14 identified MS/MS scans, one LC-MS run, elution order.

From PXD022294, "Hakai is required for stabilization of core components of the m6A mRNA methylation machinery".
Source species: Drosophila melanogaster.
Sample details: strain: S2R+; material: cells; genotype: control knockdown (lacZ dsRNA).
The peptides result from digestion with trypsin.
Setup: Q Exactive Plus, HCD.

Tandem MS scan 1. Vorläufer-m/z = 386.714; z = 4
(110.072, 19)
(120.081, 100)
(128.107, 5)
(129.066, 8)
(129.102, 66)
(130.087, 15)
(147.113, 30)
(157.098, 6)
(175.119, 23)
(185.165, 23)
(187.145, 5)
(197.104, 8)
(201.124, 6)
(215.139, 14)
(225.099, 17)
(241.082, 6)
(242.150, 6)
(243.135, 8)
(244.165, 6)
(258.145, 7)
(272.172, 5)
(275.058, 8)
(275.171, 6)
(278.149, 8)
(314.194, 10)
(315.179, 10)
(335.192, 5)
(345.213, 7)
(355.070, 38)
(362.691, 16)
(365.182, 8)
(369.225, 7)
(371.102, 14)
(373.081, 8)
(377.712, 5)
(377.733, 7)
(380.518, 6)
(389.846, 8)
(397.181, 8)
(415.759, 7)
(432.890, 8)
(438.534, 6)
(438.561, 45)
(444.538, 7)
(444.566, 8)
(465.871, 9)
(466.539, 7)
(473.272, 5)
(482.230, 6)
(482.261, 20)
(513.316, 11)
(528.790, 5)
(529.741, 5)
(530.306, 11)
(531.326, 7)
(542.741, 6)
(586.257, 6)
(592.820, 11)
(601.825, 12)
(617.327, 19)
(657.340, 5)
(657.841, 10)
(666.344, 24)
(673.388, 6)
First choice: VIEEQDKAKVEQK (high, 99%)
Explained peaks:
129.102	y1-H2O
130.087	y1-NH3
147.113	y1
185.165	a2
258.145	y2-NH3
275.171	y2
415.759	y7(2+)
444.566	y11(3+)
473.272	y8(2+)
482.261	y12(3+)
528.790	y9-NH3(2+)
592.820	y10-H2O(2+)
601.825	y10(2+)
657.340	y11-H2O(2+)
666.344	y11(2+)

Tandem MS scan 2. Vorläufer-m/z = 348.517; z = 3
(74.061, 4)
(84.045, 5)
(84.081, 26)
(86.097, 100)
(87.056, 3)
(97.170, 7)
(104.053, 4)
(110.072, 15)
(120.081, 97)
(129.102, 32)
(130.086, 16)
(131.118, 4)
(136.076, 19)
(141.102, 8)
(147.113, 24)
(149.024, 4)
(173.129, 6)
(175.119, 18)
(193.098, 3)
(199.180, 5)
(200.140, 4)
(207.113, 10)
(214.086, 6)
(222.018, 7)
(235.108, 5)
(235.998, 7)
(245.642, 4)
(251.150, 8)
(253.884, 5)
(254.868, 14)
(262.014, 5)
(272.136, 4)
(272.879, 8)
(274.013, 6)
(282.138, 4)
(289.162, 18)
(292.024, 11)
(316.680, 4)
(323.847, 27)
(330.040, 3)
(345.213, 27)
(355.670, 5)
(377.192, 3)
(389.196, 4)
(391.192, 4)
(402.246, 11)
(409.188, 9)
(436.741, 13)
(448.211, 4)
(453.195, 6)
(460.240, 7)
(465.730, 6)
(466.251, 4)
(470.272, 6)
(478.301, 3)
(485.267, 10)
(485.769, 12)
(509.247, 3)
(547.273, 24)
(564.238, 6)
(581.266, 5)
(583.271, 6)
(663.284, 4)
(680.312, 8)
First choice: LLHGNGYNR (high, 99%)
Explained peaks:
86.097	immonium L/I
87.056	immonium N
110.072	immonium H
136.076	immonium Y
175.119	y1
199.180	a2
272.136	y2-NH3
289.162	y2
409.188	y7(2+)
465.730	y8(2+)
509.247	y4
663.284	y6-NH3
680.312	y6

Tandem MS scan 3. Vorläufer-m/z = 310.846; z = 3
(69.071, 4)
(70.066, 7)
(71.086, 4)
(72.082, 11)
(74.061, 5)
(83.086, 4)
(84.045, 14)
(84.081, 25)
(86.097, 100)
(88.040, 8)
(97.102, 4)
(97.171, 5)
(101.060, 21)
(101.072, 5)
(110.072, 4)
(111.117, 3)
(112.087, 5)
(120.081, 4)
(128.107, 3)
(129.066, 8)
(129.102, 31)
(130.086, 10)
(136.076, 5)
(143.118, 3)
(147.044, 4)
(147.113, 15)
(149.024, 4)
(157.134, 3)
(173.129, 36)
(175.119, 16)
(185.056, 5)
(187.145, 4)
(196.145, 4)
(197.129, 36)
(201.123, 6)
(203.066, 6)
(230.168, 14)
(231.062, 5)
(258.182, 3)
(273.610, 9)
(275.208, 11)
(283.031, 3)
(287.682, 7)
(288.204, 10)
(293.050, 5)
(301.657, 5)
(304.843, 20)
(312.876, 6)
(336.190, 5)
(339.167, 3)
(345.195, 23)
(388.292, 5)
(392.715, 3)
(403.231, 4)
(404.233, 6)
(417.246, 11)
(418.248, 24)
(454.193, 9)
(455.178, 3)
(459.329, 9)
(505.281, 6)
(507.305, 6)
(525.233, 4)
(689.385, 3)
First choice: QIDDAIKK (high, 99%)
Explained peaks:
74.061	y1(2+)
84.045	immonium Q-NH3
84.081	immonium K-NH3
86.097	immonium L/I
88.040	immonium D
101.072	a1
129.102	y1-H2O
130.086	y1-NH3
147.113	y1
230.168	y4(2+)
258.182	y2-NH3
275.208	y2
287.682	y5(2+)
304.843	p-H2O(3+)
336.190	y6-H2O(2+)
339.167	b3-H2O
345.195	y6(2+)
388.292	y3
392.715	b7(2+)
454.193	b4-H2O
455.178	b4-NH3
459.329	y4
525.233	b5-H2O
689.385	y6

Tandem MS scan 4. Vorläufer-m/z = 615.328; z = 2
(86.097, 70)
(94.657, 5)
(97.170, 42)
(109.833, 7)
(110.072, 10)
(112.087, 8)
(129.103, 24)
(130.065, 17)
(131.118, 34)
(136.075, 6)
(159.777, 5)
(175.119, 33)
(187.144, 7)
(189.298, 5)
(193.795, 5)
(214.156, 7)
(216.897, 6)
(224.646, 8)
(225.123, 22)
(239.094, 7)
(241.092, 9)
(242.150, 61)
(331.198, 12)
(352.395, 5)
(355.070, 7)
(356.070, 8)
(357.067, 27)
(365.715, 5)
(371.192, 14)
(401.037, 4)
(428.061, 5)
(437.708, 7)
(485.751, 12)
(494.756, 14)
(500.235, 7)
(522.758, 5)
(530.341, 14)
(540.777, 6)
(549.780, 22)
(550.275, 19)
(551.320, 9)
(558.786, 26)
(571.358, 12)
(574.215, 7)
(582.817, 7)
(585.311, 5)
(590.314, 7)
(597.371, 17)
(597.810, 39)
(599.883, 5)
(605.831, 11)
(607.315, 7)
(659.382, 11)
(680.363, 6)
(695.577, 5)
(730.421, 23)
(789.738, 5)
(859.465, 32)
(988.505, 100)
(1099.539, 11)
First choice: LQEEAELNKR (high, 99%)
Explained peaks:
86.097	immonium L/I
112.087	immonium R-NH3
175.119	y1
214.156	a2
225.123	b2-NH3
242.150	b2
365.715	y6(2+)
371.192	b3
485.751	y8-H2O(2+)
494.756	y8(2+)
500.235	b4
530.341	y4
549.780	y9-H2O(2+)
550.275	y9-NH3(2+)
558.786	y9(2+)
659.382	y5
730.421	y6
859.465	y7
988.505	y8
1099.539	y9-NH3

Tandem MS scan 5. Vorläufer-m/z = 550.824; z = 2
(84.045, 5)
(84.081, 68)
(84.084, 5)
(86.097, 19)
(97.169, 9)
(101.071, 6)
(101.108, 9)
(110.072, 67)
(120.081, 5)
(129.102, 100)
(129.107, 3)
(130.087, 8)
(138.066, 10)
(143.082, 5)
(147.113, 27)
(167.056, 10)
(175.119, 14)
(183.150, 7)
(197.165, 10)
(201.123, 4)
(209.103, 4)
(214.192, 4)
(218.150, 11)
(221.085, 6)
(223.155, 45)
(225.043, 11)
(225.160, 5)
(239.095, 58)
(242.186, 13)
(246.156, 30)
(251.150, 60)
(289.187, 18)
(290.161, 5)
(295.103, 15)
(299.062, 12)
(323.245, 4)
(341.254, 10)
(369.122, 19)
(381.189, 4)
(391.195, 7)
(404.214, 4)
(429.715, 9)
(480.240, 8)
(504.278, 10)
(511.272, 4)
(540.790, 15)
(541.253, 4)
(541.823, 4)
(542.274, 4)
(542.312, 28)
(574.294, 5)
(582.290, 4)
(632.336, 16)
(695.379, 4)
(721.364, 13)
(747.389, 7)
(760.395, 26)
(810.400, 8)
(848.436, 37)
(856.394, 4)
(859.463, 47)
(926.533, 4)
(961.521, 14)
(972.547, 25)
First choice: KLVQQLSER (high, 99%)
Explained peaks:
84.045	immonium E-H2O
84.081	immonium K-NH3
86.097	immonium L/I
101.071	immonium Q
101.108	a1
175.119	y1
214.192	a2
225.160	b2-NH3
242.186	b2
323.245	b3-H2O
341.254	b3
391.195	y3
504.278	y4
541.823	p-H2O(2+)
542.312	p-NH3(2+)
632.336	y5
760.395	y6
859.463	y7
926.533	b8
972.547	y8
Another precursor seems to contribute: HLTTEIDAAK/2 at m/z 549.79, with y1 147.113, y2 218.150, b2 251.150, y3 289.187, y4 404.214, b5 582.290, y7 747.389, b7 810.400, y8 848.436, y9 961.521

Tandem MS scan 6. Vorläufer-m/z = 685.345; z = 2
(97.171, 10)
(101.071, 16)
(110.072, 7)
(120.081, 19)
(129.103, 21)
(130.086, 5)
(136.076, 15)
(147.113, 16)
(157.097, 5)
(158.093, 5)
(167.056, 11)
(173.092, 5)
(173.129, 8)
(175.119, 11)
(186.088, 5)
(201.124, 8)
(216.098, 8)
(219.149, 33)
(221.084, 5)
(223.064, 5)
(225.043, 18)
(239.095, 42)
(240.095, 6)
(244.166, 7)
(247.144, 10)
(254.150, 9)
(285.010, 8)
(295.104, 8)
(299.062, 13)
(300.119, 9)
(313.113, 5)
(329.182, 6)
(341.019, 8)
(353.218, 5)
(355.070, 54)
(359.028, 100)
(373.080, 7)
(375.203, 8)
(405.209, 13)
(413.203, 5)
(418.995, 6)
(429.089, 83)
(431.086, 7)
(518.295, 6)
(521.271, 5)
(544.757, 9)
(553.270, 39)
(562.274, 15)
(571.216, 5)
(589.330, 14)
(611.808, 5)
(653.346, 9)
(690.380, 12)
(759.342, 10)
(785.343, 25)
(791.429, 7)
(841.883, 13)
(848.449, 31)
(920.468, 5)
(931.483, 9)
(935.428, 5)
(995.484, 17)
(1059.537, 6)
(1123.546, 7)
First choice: FVQM(ox)GTTAITER (high, 99%)
Explained peaks:
101.071	immonium Q
120.081	immonium F
158.093	y1-NH3
175.119	y1
219.149	a2
247.144	b2
375.203	b3
405.209	y3
518.295	y4
553.270	y10-H2O(2+)
562.274	y10(2+)
589.330	y5
611.808	y11(2+)
653.346	p-CH4SO(2+)
690.380	y6
791.429	y7
848.449	y8
931.483	y9-CH4SO
995.484	y9
1059.537	y10-CH4SO
1123.546	y10

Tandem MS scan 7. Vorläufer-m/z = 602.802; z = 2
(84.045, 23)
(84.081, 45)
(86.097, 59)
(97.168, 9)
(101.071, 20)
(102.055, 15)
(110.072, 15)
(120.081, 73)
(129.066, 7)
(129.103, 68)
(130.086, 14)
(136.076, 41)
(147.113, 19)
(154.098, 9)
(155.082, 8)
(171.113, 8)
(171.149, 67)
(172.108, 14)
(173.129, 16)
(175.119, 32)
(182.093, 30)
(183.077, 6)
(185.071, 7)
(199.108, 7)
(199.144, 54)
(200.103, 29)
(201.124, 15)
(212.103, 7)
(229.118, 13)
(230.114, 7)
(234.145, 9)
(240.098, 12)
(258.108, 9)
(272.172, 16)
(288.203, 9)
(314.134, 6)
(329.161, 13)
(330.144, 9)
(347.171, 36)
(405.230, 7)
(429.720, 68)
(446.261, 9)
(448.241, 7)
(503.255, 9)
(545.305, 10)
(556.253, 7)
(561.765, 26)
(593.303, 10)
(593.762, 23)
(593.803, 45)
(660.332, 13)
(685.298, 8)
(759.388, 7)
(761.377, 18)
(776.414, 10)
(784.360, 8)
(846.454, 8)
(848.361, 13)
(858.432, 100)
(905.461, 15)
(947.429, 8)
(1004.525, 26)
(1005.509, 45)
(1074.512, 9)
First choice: QAFPTDEQIR (high, 99%)
Explained peaks:
84.045	immonium E-H2O
86.097	immonium L/I
101.071	a1
102.055	immonium E
120.081	immonium F
171.113	int. PT-CO
172.108	a2
175.119	y1
182.093	b2-H2O
183.077	b2-NH3
199.108	int. PT
200.103	b2
230.114	int. EQ-CO
240.098	int. EQ-H2O
258.108	int. EQ
288.203	y2
314.134	int. PTD
329.161	b3-H2O
330.144	b3-NH3
347.171	b3
429.720	y7(2+)
503.255	y8(2+)
545.305	y4
593.803	p-H2O(2+)
660.332	y5
761.377	y6
858.432	y7
1005.509	y8
Another precursor seems to contribute: VVVEQTVDVSK/2 at m/z 601.84, with y1 147.113, b2 199.144, y2 234.145, y4 448.241, y7 776.414, y8 905.461, y9 1004.525

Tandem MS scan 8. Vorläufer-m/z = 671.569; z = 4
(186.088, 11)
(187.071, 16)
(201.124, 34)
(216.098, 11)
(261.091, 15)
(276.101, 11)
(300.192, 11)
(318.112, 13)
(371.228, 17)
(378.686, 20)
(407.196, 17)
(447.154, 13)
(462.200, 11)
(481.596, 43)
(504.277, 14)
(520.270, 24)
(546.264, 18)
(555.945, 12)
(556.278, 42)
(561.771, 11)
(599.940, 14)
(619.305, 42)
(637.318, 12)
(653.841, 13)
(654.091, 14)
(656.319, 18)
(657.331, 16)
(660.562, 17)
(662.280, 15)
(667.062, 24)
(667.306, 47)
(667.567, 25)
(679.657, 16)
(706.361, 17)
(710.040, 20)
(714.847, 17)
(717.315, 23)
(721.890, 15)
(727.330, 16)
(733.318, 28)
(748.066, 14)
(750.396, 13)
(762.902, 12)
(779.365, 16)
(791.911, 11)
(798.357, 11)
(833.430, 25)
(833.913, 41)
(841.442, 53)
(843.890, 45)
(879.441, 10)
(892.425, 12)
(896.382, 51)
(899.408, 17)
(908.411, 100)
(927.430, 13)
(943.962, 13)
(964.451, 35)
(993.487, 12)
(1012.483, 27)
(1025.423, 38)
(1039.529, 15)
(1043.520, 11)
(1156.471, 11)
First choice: TRDQSELEALRQSC(nem)QGHDETVR (fairly high, 90%)
Explained peaks:
378.686	y6(2+)
407.196	y7(2+)
462.200	y11(3+)
504.277	y4
619.305	y5
656.319	y16(3+)
667.062	p-H2O(4+)
667.306	p-NH3(4+)
717.315	b6
727.330	b18(3+)
927.430	y15(2+)
964.451	b16(2+)
Another precursor seems to contribute: DAMEYAAESC(nem)K/2 at m/z 671.77, with b2 187.071, b3 318.112, b4 447.154, y5 662.280, y6 733.318, y7 896.382, y8 1025.423, y9 1156.471

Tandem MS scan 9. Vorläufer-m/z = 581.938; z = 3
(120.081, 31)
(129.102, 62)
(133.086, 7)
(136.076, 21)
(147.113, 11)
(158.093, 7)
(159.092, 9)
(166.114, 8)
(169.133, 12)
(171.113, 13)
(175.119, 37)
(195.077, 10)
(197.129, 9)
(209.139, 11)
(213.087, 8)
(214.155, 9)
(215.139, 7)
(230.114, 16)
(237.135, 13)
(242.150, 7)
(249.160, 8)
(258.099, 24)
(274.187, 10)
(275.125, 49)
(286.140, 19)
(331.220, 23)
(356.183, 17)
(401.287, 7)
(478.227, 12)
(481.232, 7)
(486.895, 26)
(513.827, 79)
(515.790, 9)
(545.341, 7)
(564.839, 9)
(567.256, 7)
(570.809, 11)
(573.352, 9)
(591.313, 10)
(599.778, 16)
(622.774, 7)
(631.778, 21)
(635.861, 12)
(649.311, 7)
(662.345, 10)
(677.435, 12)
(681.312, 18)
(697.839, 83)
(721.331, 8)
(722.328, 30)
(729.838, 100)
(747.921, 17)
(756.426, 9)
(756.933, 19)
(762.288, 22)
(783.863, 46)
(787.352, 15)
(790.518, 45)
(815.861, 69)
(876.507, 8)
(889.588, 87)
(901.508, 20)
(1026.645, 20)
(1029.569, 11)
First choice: IGDPVEFEM(ox)TYDRR (high, 99%)
Explained peaks:
120.081	immonium F
136.076	immonium Y
158.093	y1-NH3
166.114	y2(2+)
171.113	b2
175.119	y1
286.140	b3
331.220	y2
486.895	y11(3+)
567.256	y8(2+)
599.778	y9-CH4SO(2+)
622.774	y9-H2O(2+)
631.778	y9(2+)
649.311	y10-CH4SO(2+)
681.312	y10(2+)
697.839	y11-CH4SO(2+)
721.331	y11-NH3(2+)
729.838	y11(2+)
783.863	y13-CH4SO(2+)
787.352	y12(2+)
815.861	y13(2+)

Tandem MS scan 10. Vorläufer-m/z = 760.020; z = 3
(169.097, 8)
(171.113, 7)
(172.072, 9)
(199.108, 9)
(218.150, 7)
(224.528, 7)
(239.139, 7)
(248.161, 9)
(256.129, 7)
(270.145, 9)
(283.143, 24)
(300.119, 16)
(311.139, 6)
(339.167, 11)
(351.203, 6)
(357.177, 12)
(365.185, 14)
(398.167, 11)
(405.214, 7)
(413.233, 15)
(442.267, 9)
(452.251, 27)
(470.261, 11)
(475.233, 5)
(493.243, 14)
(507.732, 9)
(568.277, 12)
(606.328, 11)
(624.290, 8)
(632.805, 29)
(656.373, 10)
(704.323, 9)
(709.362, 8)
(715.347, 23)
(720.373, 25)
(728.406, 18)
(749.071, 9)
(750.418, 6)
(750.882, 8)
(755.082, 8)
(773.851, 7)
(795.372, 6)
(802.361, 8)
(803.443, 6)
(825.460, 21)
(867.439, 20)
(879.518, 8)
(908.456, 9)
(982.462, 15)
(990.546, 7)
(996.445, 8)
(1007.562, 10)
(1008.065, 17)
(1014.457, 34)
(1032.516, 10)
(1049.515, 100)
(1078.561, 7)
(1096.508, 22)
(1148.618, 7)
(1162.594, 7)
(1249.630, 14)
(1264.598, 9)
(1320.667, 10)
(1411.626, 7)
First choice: YFKEFPSDPANDFNIQM(ox)AK (high, 99%)
Explained peaks:
218.150	y2
283.143	a2
300.119	int. PSD
311.139	b2
365.185	y3
398.167	int. DPAN
405.214	int. FKE
475.233	y4-H2O
493.243	y4
507.732	b8(2+)
568.277	b4
606.328	y5
624.290	y11-NH3(2+)
632.805	y11(2+)
656.373	y6-CH4SO
715.347	b5
720.373	y6
773.851	y14-NH3(2+)
795.372	b6-NH3
803.443	y7-CH4SO
867.439	y7
982.462	y8
996.445	b8-H2O
1014.457	b8
1032.516	y9-CH4SO
1096.508	y9
1264.598	y11
1411.626	b12
Another precursor seems to contribute: TPASLPAEFEIDTK/2 at m/z 759.89, with b2 199.108, y2 248.161, b3 270.145, b4 357.177, b5 470.261, y9 1049.515, y10 1162.594, y11 1249.630, y12 1320.667

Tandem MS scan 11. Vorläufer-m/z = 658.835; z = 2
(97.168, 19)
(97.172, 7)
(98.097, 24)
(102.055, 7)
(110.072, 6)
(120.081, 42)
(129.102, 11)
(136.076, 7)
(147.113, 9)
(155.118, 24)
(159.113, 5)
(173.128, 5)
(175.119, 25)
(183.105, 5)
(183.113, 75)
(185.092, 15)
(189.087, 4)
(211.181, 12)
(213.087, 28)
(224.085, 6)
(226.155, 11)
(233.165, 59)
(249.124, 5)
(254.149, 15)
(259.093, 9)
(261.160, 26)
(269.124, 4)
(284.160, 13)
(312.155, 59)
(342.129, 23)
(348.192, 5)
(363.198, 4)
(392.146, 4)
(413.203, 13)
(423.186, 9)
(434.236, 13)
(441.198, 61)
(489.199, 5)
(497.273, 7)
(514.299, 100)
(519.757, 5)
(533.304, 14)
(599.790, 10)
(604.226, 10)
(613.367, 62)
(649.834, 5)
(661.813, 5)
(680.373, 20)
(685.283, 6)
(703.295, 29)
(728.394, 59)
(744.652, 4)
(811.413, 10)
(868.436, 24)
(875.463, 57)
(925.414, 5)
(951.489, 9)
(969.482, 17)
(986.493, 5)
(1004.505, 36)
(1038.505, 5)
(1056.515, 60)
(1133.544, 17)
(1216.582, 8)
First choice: LFSTGMFVASTR (high, 99%)
Explained peaks:
120.081	immonium F
175.119	y1
233.165	a2
261.160	b2
348.192	b3
363.198	y3
434.236	y4
519.757	y10-H2O(2+)
533.304	y5
649.834	p-H2O(2+)
680.373	y6
811.413	y7
868.436	y8
969.482	y9
1038.505	y10-H2O
1056.515	y10

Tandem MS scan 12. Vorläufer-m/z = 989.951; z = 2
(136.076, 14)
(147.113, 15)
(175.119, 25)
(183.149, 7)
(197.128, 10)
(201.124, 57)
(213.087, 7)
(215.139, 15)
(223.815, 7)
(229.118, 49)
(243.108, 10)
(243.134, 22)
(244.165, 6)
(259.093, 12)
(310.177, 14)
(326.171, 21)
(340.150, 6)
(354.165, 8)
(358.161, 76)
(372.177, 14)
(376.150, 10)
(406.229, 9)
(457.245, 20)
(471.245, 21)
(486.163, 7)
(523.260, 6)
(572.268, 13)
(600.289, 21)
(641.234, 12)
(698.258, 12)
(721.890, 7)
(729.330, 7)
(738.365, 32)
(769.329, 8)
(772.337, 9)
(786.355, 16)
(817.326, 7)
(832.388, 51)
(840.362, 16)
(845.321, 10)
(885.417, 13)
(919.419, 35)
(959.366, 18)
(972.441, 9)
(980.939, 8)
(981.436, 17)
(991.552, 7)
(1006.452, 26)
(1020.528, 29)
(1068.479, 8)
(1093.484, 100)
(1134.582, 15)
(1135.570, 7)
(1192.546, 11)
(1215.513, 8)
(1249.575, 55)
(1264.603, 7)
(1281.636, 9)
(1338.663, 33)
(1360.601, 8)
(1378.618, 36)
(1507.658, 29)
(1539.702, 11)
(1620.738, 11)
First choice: DIELEEGVSSSPYDFYK picked at isotope +1 (fairly high, 90%)
Explained peaks:
136.076	immonium Y
147.113	y1
201.124	a2
215.139	int. IE-CO
229.118	b2
243.134	int. IE
259.093	int. EE
310.177	y2
340.150	b3-H2O
354.165	int. ELE-H2O
358.161	b3
372.177	int. ELE
376.150	int. PYD
457.245	y3
471.245	b4
572.268	y4
600.289	b5
729.330	b6
786.355	b7
832.388	y6
885.417	b8
919.419	y7
980.939	p-NH3(2+)
981.436	p-NH3(2+)+i
1006.452	y8
1093.484	y9
1192.546	y10
1249.575	y11
1360.601	y12-H2O
1378.618	y12
1507.658	y13
1620.738	y14

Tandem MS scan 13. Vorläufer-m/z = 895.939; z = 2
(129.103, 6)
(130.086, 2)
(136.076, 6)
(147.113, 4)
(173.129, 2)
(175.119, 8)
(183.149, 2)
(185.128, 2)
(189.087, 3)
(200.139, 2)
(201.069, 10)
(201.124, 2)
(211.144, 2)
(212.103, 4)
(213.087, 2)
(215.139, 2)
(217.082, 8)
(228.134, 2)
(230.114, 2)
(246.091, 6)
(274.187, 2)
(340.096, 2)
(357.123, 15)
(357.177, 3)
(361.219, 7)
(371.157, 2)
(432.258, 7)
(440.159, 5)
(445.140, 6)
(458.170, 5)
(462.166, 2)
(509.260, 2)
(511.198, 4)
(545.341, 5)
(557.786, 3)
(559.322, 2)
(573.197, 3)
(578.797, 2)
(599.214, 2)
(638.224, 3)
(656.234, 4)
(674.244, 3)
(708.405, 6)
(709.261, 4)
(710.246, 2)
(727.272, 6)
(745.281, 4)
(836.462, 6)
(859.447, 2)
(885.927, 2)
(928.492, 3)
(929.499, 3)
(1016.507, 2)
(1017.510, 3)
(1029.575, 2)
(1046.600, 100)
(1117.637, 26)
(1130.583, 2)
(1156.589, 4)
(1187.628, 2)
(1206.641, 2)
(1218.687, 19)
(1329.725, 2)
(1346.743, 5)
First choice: SEC(nem)QTAPIQYLASVR (high, 99%)
Explained peaks:
136.076	immonium Y
175.119	y1
183.149	int. PI-CO
185.128	int. LA
189.087	a2
211.144	int. PI
212.103	int. QT-H2O
217.082	b2
230.114	int. QT
274.187	y2
357.123	int. C(nem)Q
361.219	y3
432.258	y4
440.159	int. C(nem)QT-H2O
445.140	b3
458.170	int. C(nem)QT
545.341	y5
559.322	y10(2+)
573.197	b4
656.234	b5-H2O
674.244	b5
708.405	y6
727.272	b6-H2O
745.281	b6
836.462	y7
1029.575	y9-NH3
1046.600	y9
1117.637	y10
1218.687	y11
1329.725	y12-NH3
1346.743	y12

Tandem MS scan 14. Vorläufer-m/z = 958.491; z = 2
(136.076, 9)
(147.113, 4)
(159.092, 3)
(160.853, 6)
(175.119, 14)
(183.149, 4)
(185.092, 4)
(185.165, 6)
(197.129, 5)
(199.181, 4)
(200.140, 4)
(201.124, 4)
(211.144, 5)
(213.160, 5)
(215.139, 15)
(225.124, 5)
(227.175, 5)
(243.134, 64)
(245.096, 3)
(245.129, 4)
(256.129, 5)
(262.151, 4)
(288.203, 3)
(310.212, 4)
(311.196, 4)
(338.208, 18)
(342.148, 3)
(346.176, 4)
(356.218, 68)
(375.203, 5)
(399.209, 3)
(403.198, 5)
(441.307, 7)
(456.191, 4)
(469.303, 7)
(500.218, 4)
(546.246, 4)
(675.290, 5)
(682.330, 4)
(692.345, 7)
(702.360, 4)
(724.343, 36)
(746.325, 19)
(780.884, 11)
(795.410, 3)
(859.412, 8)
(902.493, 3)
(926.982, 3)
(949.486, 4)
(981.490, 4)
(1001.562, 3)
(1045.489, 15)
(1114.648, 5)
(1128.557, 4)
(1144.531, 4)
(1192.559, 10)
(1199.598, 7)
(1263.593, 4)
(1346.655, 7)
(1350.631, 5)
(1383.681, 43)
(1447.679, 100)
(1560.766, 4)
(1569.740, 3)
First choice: ELLLPSAFWIAEM(ox)HSR (high, 99%)
Explained peaks:
159.092	immonium W
175.119	y1
183.149	int. LP-CO
185.092	int. PS
199.181	int. LL-CO
211.144	int. LP
215.139	a2
225.124	b2-H2O
227.175	int. LL
243.134	b2
256.129	int. PSA
262.151	y2
338.208	b3-H2O
356.218	b3
399.209	y3
403.198	int. PSAF
441.307	a4
469.303	b4
546.246	y4
675.290	y5
682.330	y6-CH4SO
692.345	y12-CH4SO(2+)
702.360	int. PSAFWI
724.343	y12(2+)
746.325	y6
780.884	y13(2+)
795.410	y7-CH4SO
859.412	y7
949.486	p-H2O(2+)
981.490	y8-CH4SO
1045.489	y8
1128.557	y9-CH4SO
1192.559	y9
1199.598	y10-CH4SO
1263.593	y10
1350.631	y11
1383.681	y12-CH4SO
1447.679	y12
1560.766	y13